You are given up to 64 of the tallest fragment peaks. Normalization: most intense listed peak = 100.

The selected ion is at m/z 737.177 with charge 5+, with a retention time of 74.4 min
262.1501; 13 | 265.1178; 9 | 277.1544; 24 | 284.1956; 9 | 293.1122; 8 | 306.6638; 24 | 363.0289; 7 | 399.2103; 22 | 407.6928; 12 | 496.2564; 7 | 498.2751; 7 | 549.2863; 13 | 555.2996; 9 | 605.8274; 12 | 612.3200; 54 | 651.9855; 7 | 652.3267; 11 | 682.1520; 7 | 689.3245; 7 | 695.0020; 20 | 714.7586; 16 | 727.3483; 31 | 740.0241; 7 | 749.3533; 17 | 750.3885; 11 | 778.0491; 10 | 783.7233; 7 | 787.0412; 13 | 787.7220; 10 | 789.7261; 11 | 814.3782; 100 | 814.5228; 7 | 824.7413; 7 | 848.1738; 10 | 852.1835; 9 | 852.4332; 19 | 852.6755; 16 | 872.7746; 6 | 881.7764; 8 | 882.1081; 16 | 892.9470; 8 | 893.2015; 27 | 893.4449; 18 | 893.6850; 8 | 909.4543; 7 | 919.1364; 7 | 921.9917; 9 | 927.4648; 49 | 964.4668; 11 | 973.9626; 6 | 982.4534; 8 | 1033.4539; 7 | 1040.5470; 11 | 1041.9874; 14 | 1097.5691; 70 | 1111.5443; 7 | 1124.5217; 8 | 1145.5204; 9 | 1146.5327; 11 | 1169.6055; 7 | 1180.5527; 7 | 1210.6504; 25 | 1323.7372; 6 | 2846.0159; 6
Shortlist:
- IYEDEGFKYISQSFEKGTVHLIGLLSDGGVHSR [99%]
Mods: none
Molecular formula: C166H253N43O52
Share of listed intensity explained: 62%
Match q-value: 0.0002
Order taken from the database: I1-Y2, E3-K8, I10-V19, S32-R33
Marked peaks: y(2) (262.1501) | internal-YE-CO (265.1178) | b(2) (277.1544) | internal-LIG (284.1956) | internal-YE (293.1122) | y(6)++ (306.6638) | y(3) (399.2103) | y(8)++ (407.6928) | internal-GFKY (496.2564) | y(4) (498.2751) | y(11)++ (549.2863) | y(5) (555.2996) | y(12)++ (605.8274) | y(6) (612.3200) | y(7) (727.3483) | b(20)+++ (787.0412) | y(8) (814.3782) | b(21)+++ (824.7413) | y(9)-H2O (909.4543) | b(24)+++ (919.1364) | y(9) (927.4648) | b(16)-H2O++ (973.9626) | b(8) (982.4534) | y(10) (1040.5470) | y(11) (1097.5691) | b(19)++ (1111.5443) | b(9) (1145.5204) | b(9) iso1 (1146.5327) | y(12) (1210.6504) | y(13) (1323.7372)

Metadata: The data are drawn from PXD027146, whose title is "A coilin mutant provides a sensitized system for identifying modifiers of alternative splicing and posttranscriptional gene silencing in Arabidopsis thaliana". The sample was sourced from Arabidopsis thaliana. Sample conditions: strain: Col-0; material: seedlings; time: 2 weeks old. Proteolysis: trypsin. Precursors were fragmented using HCD; instrument: Q Exactive.